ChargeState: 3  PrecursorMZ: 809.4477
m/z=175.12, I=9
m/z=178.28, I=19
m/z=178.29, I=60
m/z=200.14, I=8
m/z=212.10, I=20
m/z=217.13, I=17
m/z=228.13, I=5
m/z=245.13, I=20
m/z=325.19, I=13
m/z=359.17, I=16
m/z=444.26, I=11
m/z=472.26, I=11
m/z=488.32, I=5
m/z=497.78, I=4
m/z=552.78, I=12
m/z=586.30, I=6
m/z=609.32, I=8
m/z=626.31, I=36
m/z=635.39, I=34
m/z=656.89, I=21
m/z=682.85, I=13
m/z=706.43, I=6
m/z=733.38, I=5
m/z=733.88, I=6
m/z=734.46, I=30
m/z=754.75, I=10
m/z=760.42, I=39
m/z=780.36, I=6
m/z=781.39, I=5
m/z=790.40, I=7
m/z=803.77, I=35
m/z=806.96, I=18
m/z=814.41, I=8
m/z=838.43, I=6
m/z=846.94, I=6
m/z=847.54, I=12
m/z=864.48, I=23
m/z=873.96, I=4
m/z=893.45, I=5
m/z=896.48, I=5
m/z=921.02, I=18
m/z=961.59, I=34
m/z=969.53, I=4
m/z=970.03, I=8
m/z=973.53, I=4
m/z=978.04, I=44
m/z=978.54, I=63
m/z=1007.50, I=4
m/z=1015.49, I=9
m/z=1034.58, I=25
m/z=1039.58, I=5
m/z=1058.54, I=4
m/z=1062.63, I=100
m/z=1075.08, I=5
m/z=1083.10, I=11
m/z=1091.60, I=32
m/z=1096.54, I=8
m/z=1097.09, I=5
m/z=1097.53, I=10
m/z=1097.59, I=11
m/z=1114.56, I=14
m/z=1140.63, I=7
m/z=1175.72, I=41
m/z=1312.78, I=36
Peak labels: 175.12 = y(1); 488.32 = y(4); 635.39 = y(5); 734.46 = y(6); 847.54 = y(7); 961.59 = y(8); 1062.63 = y(9); 1175.72 = y(10); 1312.78 = y(11); 656.89 = y(11)²⁺; 706.43 = y(12)²⁺; 806.96 = y(14)²⁺; 864.48 = y(15)²⁺; 921.02 = y(16)²⁺; 978.04 = y(17)²⁺; 1034.58 = y(18)²⁺; 1091.60 = y(19)²⁺; 760.42 = y(20)³⁺; 245.13 = b(2); 359.17 = b(3); 472.26 = b(4); 586.30 = b(5); 814.41 = b(7); 1015.49 = b(9); 1114.56 = b(10); 626.31 = b(11)²⁺; 682.85 = b(12)²⁺; 733.38 = b(13)²⁺; 790.40 = b(14)²⁺; 846.94 = b(15)²⁺; 896.48 = b(16)²⁺; 969.53 = y(17)-NH3²⁺; 1083.10 = y(19)-NH3²⁺; 1096.54 = b(10)-H2O; 1097.53 = b(10)-NH3; 781.39 = b(14)-H2O²⁺; 838.43 = b(15)-NH3²⁺; 217.13 = a(2); 444.26 = a(4); 803.77 = p-NH3³⁺; 200.14 = internal-NL-CO; 212.10 = internal-PN; 228.13 = internal-NL; 325.19 = internal-PNL; 733.88 = b(13)²⁺ iso1; 970.03 = y(17)-NH3²⁺ iso1; 978.54 = y(17)²⁺ iso1
Proposed sequence: FPNLNLDNSVHITNLVFSILR (prob. 90%); PFNLNLDNSVHITNLVFSILR (prob. 10%)
Two adjacent residues could be the other way round.
Modifications: none | Calculated mass: 2425.3118 Da | Error: +3.9 ppm | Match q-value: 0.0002 | Observed mass: 2425.321 Da | Residues the ladder does not order: N8-S9, S18-L20

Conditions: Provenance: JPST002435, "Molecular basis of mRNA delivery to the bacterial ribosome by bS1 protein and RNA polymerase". Organism(s): Escherichia coli. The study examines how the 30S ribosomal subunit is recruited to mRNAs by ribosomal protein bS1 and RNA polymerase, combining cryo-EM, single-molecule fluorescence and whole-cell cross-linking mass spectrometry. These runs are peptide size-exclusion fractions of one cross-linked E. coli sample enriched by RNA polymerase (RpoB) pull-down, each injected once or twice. Sample details: fraction: peptide SEC fraction 7. The sample was digested using trypsin. Which instrument and fragmentation? Orbitrap Fusion Lumos and HCD.